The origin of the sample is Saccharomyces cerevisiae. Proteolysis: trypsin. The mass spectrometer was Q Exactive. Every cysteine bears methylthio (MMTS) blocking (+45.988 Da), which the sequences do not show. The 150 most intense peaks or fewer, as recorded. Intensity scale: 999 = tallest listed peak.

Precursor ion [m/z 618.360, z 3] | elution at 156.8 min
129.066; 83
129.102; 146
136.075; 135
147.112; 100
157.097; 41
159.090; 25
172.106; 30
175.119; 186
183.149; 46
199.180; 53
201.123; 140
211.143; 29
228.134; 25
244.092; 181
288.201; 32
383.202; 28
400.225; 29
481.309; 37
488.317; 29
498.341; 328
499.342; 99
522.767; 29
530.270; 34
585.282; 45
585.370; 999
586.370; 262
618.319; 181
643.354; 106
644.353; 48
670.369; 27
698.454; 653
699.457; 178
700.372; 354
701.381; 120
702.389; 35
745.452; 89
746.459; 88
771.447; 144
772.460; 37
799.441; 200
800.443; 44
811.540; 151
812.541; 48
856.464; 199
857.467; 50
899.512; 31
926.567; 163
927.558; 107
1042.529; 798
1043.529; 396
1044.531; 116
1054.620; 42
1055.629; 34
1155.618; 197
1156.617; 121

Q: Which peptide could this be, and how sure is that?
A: RPEFIGVGADLISPLLR - near certain

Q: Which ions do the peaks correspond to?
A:
585.370  y5
1042.529  b10
698.454  y6
1043.529  b10 13C
700.372  b6
498.341  y4
586.370  y5 13C
799.441  b7
856.464  b8
1155.618  b11
175.119  y1
244.092  internal GAD
699.457  y6 13C
926.567  y8
811.540  y7
129.102  internal GV-CO
771.447  a7
201.123  internal IS
1156.617  b11 13C
701.381  b6 13C
1044.531  b10 13C2
643.354  b5
499.342  y4 13C
129.066  internal GA
857.467  b8 13C
644.353  b5 13C
812.541  y7 13C
183.149  internal PL-CO
800.443  b7 13C
1054.620  y10
157.097  internal GV
481.309  y4-NH3
702.389  b6 13C2
530.270  b4
1055.629  y10 13C
288.201  y2
211.143  internal PL
400.225  b7 2+
383.202  b3
228.134  internal VGA